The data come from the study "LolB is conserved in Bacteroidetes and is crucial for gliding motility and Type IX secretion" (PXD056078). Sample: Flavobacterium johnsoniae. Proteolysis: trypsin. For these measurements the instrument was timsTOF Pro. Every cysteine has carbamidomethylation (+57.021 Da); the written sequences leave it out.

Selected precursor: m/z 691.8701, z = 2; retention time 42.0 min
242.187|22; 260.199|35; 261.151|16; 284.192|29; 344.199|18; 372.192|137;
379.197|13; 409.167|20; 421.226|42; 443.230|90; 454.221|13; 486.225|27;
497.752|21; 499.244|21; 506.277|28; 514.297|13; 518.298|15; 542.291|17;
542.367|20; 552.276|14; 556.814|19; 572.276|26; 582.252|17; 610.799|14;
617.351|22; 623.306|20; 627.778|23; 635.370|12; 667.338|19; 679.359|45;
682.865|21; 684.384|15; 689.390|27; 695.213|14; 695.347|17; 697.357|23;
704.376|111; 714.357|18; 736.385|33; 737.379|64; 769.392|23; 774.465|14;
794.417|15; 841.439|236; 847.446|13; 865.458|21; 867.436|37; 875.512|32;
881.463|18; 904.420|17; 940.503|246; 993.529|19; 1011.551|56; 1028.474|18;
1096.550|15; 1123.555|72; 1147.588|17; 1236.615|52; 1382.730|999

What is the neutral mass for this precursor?
Neutral mass: 1381.726 Da; formula: (m/z − 1.00728) × 2.

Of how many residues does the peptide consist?
The peptide is 12 residues long.

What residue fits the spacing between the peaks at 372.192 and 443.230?
The spacing of 71.038 matches alanine (A), whose residue mass is 71.037.

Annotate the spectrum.
260.199 is y2; 617.351 is y5; 704.376 is y6; 841.439 is y7; 421.226 is y7^2+; 940.503 is y8; 1011.551 is y9; 506.277 is y9^2+; 372.192 is b3; 443.230 is b4; 542.291 is b5; 679.359 is b6; 865.458 is b8; 497.752 is b9^2+; 1123.555 is b10; 1236.615 is b11; 242.187 is y2-18; 993.529 is y9-18; 847.446 is b8-18; 344.199 is a3; 682.865 is prec-18^2+; 1382.730 is prec

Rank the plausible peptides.
1. [Gln->pyro-Glu]-QFIAVHSVEELK (confident, 99%)